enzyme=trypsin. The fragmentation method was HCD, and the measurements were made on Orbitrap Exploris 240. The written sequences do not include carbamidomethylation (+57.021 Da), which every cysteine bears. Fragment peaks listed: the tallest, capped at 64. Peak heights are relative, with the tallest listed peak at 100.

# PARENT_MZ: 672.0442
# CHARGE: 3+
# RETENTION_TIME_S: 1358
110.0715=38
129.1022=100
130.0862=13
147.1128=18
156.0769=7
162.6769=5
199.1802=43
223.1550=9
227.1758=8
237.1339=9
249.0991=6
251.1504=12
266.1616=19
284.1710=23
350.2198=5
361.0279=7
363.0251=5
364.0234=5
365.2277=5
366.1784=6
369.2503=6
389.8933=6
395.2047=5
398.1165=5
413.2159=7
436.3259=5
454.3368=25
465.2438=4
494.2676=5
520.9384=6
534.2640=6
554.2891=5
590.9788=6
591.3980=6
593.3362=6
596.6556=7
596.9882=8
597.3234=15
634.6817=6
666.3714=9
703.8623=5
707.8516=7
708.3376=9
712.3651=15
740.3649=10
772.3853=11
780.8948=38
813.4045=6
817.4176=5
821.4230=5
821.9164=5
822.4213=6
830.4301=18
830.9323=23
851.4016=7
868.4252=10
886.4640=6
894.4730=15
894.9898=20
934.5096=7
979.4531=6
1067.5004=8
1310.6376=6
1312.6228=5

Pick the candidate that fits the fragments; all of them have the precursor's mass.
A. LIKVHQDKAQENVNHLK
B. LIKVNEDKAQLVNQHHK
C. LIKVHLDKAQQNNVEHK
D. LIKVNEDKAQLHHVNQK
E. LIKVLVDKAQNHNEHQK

Option C.

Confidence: firm, 99%
Annotation: 110.0715 is immonium H; 129.1022 is y1-18; 130.0862 is y1-17; 147.1128 is y1; 199.1802 is a2; 223.1550 is int(HL-28); 227.1758 is b2; 237.1339 is int(VH); 251.1504 is int(HL); 266.1616 is y2-18; 284.1710 is y2; 350.2198 is int(VHL); 365.2277 is int(KVH); 366.1784 is int(HLD); 395.2047 is y3-18; 413.2159 is y3; 436.3259 is b4-18; 454.3368 is b4; 465.2438 is int(VHLD); 494.2676 is y4-18; 534.2640 is y9(2+); 591.3980 is b5; 596.6556 is y15(3+); 596.9882 is y15(3+) iso1; 597.3234 is y15(3+) iso2; 666.3714 is prec-17(3+); 703.8623 is y12-17(2+); 712.3651 is y12(2+); 740.3649 is y6; 772.3853 is y13-17(2+); 780.8948 is y13(2+); 821.4230 is y14-18(2+); 821.9164 is y14-17(2+); 822.4213 is y14-17(2+) iso1; 830.4301 is y14(2+); 830.9323 is y14(2+) iso1; 851.4016 is y7-17; 868.4252 is y7; 894.4730 is y15(2+); 934.5096 is b16(2+); 979.4531 is y8-17; 1310.6376 is y11